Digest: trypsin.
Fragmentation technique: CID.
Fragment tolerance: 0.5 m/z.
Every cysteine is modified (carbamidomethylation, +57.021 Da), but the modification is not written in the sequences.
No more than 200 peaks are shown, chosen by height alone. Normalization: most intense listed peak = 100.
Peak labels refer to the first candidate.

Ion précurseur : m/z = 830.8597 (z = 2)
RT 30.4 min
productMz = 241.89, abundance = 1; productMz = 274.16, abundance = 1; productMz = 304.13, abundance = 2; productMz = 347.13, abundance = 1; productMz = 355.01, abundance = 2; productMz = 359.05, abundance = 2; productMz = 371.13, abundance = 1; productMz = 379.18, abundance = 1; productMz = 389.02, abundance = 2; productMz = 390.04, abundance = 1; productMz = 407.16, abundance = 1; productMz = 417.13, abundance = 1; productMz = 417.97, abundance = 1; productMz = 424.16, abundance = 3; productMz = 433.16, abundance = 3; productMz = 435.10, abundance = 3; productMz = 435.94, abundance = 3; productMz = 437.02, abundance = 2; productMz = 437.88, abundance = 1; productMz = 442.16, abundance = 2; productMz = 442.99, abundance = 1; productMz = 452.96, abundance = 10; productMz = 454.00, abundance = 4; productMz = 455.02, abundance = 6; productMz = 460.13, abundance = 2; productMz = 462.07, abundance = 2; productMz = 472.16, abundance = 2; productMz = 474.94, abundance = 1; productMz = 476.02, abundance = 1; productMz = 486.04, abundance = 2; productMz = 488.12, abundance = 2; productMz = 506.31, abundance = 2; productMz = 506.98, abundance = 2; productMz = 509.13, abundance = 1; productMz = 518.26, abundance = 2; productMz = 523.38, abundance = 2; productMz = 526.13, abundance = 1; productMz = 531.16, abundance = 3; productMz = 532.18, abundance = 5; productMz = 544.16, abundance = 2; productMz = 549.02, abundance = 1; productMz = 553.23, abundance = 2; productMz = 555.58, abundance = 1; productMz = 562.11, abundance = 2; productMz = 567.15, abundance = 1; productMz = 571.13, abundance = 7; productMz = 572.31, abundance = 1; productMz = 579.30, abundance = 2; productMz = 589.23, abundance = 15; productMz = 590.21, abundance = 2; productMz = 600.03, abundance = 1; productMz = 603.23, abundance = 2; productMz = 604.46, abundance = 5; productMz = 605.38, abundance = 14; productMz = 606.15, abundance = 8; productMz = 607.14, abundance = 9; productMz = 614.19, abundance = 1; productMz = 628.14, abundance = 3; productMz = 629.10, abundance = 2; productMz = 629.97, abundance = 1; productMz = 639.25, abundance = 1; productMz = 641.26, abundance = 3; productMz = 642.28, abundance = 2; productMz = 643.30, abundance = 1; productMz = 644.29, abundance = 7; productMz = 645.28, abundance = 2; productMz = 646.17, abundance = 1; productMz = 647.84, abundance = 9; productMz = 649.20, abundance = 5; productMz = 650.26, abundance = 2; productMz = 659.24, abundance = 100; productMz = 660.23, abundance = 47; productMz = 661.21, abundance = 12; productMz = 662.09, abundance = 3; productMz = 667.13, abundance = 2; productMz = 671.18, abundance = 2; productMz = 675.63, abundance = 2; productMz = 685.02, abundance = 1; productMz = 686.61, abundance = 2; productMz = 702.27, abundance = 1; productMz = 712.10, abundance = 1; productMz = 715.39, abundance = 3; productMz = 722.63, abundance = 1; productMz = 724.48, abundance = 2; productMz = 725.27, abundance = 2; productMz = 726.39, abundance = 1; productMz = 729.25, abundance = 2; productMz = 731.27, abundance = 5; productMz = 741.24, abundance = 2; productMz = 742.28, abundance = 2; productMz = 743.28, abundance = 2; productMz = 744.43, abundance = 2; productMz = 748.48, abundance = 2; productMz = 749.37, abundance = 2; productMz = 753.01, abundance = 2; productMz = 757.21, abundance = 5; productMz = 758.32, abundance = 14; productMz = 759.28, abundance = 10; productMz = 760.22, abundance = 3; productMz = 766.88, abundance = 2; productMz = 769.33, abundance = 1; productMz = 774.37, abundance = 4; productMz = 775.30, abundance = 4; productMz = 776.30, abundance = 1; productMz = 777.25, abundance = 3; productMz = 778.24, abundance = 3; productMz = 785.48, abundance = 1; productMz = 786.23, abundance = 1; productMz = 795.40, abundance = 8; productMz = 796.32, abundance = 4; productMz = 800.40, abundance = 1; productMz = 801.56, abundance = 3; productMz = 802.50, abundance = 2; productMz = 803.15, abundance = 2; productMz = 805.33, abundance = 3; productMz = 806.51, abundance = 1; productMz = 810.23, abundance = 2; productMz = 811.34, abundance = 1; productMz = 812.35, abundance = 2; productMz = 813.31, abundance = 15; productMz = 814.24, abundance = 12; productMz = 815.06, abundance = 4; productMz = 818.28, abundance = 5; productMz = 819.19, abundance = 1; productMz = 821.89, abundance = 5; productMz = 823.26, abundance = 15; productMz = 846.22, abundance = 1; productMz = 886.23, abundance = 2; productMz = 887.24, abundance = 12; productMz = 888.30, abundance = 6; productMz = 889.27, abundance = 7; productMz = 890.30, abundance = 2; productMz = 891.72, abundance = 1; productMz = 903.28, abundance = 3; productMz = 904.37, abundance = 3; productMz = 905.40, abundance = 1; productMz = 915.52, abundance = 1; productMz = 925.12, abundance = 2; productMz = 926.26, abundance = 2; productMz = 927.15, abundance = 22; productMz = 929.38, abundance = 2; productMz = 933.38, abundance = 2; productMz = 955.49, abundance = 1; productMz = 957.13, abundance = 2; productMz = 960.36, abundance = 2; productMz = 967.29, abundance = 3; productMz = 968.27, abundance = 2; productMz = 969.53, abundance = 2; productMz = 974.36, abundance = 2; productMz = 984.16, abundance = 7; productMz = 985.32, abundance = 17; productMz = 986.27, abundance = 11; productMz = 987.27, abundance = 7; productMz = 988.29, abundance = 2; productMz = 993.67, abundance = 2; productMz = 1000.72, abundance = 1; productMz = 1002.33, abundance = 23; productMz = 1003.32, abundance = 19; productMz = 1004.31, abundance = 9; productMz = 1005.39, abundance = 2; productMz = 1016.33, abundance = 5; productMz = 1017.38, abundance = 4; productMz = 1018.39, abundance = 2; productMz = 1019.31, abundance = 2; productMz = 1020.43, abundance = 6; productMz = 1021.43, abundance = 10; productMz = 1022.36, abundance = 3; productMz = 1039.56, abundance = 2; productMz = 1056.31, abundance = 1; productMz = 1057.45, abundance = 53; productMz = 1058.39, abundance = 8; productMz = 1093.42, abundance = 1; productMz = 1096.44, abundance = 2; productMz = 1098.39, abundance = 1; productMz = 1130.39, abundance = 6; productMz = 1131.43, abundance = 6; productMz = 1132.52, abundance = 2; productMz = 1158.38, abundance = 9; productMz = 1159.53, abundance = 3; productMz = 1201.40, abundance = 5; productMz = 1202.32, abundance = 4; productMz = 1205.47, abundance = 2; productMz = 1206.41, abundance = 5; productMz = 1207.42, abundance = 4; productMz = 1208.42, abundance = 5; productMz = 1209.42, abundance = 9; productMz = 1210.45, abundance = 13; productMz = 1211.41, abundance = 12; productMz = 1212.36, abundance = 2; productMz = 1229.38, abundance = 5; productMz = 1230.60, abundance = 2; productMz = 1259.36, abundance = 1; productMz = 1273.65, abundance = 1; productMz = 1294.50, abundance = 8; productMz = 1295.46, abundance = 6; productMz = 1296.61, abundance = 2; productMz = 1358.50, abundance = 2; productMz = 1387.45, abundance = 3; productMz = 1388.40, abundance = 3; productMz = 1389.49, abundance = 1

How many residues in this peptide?
The peptide has 14 residues.

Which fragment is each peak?
mz,ion
304.13,y2
433.16,y3
562.11,y4
659.24,y5
758.32,y6
887.24,y7
1016.33,y8
1130.39,y9
1201.40,y10
1387.45,y12
389.02,b3
460.13,b4
531.16,b5
903.28,b8
1002.33,b9
641.26,y5-H2O
628.14,b6-NH3
757.21,b7-NH3
886.23,b8-NH3
985.32,b9-NH3
1210.45,b11-H2O
660.23,y5 isotope
888.30,y7 isotope
986.27,b9-NH3 isotope
1017.38,y8 isotope
1202.32,y10 isotope
1388.40,y12 isotope

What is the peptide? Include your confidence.
LCDAANEEVPEEER - 0.99